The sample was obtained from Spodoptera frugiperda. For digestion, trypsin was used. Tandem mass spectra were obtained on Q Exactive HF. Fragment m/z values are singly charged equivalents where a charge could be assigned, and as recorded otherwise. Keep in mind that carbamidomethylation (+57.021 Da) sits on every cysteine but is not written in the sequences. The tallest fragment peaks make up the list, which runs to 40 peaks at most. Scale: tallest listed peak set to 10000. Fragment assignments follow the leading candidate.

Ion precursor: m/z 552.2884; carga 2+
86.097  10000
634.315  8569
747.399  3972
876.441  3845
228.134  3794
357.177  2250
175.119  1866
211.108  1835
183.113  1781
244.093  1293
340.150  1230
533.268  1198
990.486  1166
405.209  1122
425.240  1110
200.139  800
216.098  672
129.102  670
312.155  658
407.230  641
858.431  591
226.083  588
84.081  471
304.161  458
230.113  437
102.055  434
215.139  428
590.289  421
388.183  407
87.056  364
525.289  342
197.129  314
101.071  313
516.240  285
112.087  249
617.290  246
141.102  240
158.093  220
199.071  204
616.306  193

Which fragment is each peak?
L/I immonium	86.097
N immonium	87.056
Q immonium	101.071
E immonium	102.055
R-NH3 immonium	112.087
y1-NH3	158.093
y1	175.119
IT-H2O internal	197.129
a2	200.139
b2-NH3	211.108
IT internal	215.139
NE-CO internal	216.098
NE-H2O internal	226.083
b2	228.134
TQ internal	230.113
NE internal	244.093
y2	304.161
b3-NH3	340.150
b3	357.177
y3-NH3	388.183
y3	405.209
y4-NH3	516.240
y4	533.268
y5-H2O	616.306
y5-NH3	617.290
y5	634.315
y6	747.399
y7-H2O	858.431
y7	876.441
y8	990.486

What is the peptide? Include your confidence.
* LNEITQTER (99%)

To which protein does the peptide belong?
SFRICE_000926 (SFRICE_000926, A0A2H1W1S7), residues 262 to 270; the same sequence is also encoded elsewhere (other genes: 1).

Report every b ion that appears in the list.
b2 and b3.

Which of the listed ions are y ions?
y1, y2, y3, y4, y5, y6, y7 and y8.

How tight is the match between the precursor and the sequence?
m/z (calc) = 552.2882; error = +0.4 ppm.